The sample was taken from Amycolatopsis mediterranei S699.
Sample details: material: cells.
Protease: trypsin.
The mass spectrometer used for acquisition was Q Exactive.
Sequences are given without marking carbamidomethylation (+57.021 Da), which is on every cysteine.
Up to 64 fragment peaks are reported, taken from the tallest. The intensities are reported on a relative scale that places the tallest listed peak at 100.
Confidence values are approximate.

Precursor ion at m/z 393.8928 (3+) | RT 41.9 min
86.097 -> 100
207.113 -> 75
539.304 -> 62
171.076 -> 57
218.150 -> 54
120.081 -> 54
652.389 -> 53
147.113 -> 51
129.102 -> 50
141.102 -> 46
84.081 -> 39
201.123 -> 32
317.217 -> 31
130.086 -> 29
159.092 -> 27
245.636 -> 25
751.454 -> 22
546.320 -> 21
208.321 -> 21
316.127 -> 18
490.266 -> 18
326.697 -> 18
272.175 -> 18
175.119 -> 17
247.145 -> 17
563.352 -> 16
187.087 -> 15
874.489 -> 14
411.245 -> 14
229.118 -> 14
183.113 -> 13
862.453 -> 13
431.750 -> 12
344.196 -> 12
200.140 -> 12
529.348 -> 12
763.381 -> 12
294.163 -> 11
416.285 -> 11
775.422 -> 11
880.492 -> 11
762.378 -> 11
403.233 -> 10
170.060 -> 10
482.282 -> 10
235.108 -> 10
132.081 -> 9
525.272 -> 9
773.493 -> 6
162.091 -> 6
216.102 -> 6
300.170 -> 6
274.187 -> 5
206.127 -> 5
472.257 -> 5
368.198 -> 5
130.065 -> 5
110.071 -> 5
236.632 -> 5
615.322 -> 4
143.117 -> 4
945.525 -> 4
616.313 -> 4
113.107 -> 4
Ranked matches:
#1 LWEVLGAHVR [firm]
Intensity explained: 29%
Bonds covered: 8 of 9
From protein: 1,4-alpha-glucan branching enzyme GlgB (glgB, A0A9R0NV11)
Peak identities:
86.097 -> 100 = imm L/I
207.113 -> 75 = none
539.304 -> 62 = y5
171.076 -> 57 = none
218.150 -> 54 = none
120.081 -> 54 = none
652.389 -> 53 = y6
147.113 -> 51 = none
129.102 -> 50 = none
141.102 -> 46 = none
84.081 -> 39 = none
201.123 -> 32 = none
317.217 -> 31 = none
130.086 -> 29 = none
159.092 -> 27 = imm W
245.636 -> 25 = none
751.454 -> 22 = y7
546.320 -> 21 = none
208.321 -> 21 = none
316.127 -> 18 = none
490.266 -> 18 = none
326.697 -> 18 = y6(2+)
272.175 -> 18 = a2
175.119 -> 17 = y1
247.145 -> 17 = none
563.352 -> 16 = none
187.087 -> 15 = none
874.489 -> 14 = none
411.245 -> 14 = y3
229.118 -> 14 = none
183.113 -> 13 = none
862.453 -> 13 = none
431.750 -> 12 = y8-H2O(2+)
344.196 -> 12 = none
200.140 -> 12 = none
529.348 -> 12 = none
763.381 -> 12 = none
294.163 -> 11 = none
416.285 -> 11 = none
775.422 -> 11 = none
880.492 -> 11 = y8
762.378 -> 11 = none
403.233 -> 10 = none
170.060 -> 10 = none
482.282 -> 10 = y4
235.108 -> 10 = none
132.081 -> 9 = none
525.272 -> 9 = none
773.493 -> 6 = none
162.091 -> 6 = none
216.102 -> 6 = none
300.170 -> 6 = b2
274.187 -> 5 = y2
206.127 -> 5 = y3(2+)
472.257 -> 5 = none
368.198 -> 5 = none
130.065 -> 5 = none
110.071 -> 5 = imm H
236.632 -> 5 = none
615.322 -> 4 = none
143.117 -> 4 = none
945.525 -> 4 = none
616.313 -> 4 = none
113.107 -> 4 = none